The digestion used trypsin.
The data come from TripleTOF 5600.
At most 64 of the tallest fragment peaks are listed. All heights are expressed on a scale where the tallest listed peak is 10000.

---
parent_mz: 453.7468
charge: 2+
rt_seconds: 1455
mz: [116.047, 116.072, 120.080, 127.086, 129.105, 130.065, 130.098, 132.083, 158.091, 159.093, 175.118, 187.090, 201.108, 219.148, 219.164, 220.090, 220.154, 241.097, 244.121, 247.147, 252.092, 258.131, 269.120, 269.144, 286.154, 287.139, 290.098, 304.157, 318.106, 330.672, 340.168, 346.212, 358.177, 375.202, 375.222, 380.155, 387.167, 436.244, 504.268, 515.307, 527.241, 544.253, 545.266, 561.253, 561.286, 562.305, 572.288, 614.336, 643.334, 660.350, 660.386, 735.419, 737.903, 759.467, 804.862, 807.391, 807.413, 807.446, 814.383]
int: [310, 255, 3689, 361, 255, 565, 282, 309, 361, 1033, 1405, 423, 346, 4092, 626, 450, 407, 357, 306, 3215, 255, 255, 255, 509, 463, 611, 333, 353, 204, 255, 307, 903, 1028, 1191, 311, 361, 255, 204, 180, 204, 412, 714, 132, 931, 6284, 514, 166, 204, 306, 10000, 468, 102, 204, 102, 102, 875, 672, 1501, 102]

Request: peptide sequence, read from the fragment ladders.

The precursor appears at m/z 453.7468 with charge 2+; its neutral mass is 905.479 Da.

y series, read from the C-terminus, starting from water plus a proton (19.018):
y1 175.118: +156.100 = R
y2 304.157: +129.039 = E
y3 375.202: +71.045 = A
y4 561.286: +186.084 = W
y5 660.350: +99.064 = V
y6 807.413: +147.063 = F
MH+ exceeds the last y ion by 99.07, corresponding to V

From a start of one proton (1.007), the b ions read from the N-terminal end:
b2 247.147: +246.140 = tentatively F + V, order unknown
b3 346.212: +99.065 = V

The peptide assignment is VFVWAER, for which the calculated mass is 905.476 Da.

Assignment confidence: very strong, 99%
Interpreted peaks: imm(F) 120.08; y1-NH3 158.09; imm(W) 159.09; y1 175.12; a2 219.15; b2 247.15; y2-H2O 286.15; y2-NH3 287.14; y2 304.16; y5²⁺ 330.67; b3 346.21; y3-NH3 358.18; y3 375.20; internal-WAE 387.17; y4-NH3 544.25; y4 561.29; y5 660.35; y6 807.41